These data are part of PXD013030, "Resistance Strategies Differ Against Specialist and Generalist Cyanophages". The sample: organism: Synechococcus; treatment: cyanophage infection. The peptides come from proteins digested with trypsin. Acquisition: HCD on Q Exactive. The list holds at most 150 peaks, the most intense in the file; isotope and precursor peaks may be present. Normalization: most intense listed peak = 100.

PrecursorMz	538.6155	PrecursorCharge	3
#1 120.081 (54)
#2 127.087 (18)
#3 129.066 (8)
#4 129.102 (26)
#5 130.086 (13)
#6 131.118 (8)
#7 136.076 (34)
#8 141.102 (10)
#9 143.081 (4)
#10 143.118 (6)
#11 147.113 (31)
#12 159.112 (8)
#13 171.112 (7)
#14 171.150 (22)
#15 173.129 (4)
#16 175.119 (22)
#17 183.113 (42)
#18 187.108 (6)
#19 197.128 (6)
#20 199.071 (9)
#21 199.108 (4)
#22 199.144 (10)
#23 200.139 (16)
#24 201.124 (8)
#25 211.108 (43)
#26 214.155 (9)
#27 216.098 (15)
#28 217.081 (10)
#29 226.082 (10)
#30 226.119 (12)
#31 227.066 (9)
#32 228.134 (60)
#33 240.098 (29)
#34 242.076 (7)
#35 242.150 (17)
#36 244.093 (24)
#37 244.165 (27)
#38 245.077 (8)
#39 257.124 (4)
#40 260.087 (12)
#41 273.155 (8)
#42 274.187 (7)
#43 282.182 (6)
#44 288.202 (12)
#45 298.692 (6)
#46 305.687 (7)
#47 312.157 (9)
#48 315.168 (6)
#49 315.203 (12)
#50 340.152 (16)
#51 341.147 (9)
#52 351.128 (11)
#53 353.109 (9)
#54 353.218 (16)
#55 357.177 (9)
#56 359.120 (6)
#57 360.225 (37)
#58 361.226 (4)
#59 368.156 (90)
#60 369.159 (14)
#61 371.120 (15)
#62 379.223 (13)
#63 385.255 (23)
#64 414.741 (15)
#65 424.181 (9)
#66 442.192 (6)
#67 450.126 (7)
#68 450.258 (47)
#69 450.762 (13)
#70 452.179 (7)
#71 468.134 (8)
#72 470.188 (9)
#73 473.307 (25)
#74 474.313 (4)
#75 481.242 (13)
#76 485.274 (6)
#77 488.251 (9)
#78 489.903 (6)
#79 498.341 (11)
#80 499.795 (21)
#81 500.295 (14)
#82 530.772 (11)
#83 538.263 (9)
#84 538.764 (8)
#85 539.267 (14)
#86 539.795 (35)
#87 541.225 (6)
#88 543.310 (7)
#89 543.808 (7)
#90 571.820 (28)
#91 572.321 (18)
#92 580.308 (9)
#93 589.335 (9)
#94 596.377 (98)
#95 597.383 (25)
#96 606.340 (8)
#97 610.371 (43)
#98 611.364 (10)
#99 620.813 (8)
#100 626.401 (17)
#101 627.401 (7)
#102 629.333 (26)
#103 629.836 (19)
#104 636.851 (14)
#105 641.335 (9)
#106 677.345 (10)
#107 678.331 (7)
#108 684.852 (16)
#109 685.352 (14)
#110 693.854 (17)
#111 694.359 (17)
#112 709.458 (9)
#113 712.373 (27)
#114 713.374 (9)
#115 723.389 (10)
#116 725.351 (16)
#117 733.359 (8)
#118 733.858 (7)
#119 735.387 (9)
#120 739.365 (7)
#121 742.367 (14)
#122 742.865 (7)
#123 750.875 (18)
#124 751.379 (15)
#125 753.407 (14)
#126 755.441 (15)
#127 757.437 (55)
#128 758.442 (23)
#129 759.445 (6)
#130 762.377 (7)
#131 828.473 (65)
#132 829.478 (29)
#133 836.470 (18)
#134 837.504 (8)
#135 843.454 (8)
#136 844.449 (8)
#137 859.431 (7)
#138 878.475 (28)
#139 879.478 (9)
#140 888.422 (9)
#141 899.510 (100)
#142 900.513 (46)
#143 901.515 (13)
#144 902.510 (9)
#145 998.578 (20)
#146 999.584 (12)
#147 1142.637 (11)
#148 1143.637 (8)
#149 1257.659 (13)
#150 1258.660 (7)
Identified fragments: 147.113 (y1+), 360.225 (y4+), 473.307 (y5+), 610.371 (y6+), 305.687 (y6++), 757.437 (y7+), 379.223 (y7++), 828.473 (y8+), 414.741 (y8++), 899.510 (y9+), 450.258 (y9++), 998.578 (y10+), 499.795 (y10++), 543.310 (y11++), 1142.637 (y12+), 571.820 (y12++), 1257.659 (y13+), 629.333 (y13++), 693.854 (y14++), 750.875 (y15++), 228.134 (b2+), 357.177 (b3+), 129.102 (y1-H2O+), 130.086 (y1-NH3+), 684.852 (y14-H2O++), 742.367 (y15-NH3++), 211.108 (b2-NH3+), 340.152 (b3-NH3+), 200.139 (a2+), 143.081 (int(AA)), 143.118 (int(VA-CO)), 159.112 (int(SV-CO)), 171.112 (int(VA)), 187.108 (int(SV)), 216.098 (int(NE-CO)), 217.081 (int(ED-CO)), 226.082 (int(NE-H2O)), 227.066 (int(ED-H2O)), 242.076 (int(DGS-H2O)), 242.150 (int(VAA)), 244.093 (int(NE)), 245.077 (int(ED)), 260.087 (int(DGS)), 315.168 (int(GSVA)), 359.120 (int(NED)), 120.081 (imm. F), 361.226 (y4+ isotope), 450.762 (y9++ isotope), 474.313 (y5+ isotope), 500.295 (y10++ isotope), 543.808 (y11++ isotope), 572.321 (y12++ isotope), 629.836 (y13++ isotope), 685.352 (y14-H2O++ isotope), 694.359 (y14++ isotope), 742.865 (y15-NH3++ isotope), 751.379 (y15++ isotope), 758.442 (y7+ isotope), 759.445 (y7+ 2nd isotope), 829.478 (y8+ isotope), 900.513 (y9+ isotope), 901.515 (y9+ 2nd isotope), 999.584 (y10+ isotope), 1143.637 (y12+ isotope), 1258.660 (y13+ isotope)
Candidates: {"LNEDGSVAAFHIGGVK": "very strong"}
Modifications: none | Formula: C71H112N20O23 | Calculated mass: 1612.8209 Da | Matched intensity: 52% | Bonds covered: 13 of 15 | Order not fixed by the main ion series: G13-V15
Apparently also in the isolation window: LRQGDAAFEQLPIR (3+, m/z 538.63): 175.119 (y1+), 288.202 (y2+), 385.255 (y3+), 498.341 (y4+), 626.401 (y5+), 641.335 (b6+), 712.373 (b7+), 755.441 (y6+), 902.510 (y7+)